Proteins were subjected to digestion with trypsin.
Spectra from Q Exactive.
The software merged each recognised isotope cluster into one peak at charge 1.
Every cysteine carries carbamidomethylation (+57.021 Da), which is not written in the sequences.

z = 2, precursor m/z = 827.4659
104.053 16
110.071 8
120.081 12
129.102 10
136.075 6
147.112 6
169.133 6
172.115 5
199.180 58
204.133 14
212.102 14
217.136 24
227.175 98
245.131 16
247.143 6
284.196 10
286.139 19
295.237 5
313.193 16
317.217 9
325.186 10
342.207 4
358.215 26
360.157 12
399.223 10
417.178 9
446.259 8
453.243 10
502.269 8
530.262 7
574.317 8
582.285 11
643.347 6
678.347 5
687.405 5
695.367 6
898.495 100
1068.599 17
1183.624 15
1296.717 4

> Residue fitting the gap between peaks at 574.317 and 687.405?
Taking the difference yields 113.088, in agreement with leucine or isoleucine (L/I), residue mass 113.084.

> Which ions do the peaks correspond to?
147.112 (y1 +K), 204.133 (y2 +G), 317.217 (y3 +L), 446.259 (y4 +E), 574.317 (y5 +Q), 687.405 (y6 +L), 898.495 (y8 +PN), 1068.599 (y10 +GL), 1183.624 (y11 +D), 1296.717 (y12 +L), 227.175 (b2 +IL), 358.215 (b3 +M), 643.347 (b6 +LDG), 129.102 (y1-H2O), 199.180 (a2), 212.102 (int. PN), 217.136 (int. LM-CO), 245.131 (int. LM), 286.139 (int. LDG), 325.186 (int. LPN), 360.157 (int. MLD), 399.223 (int. LDGL), 417.178 (int. MLDG), 453.243 (int. PNLQ), 582.285 (int. PNLQE), 695.367 (int. PNLQEL), 104.053 (imm M)

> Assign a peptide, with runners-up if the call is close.
ILMLDGLPNLQELGK (confidence 99%)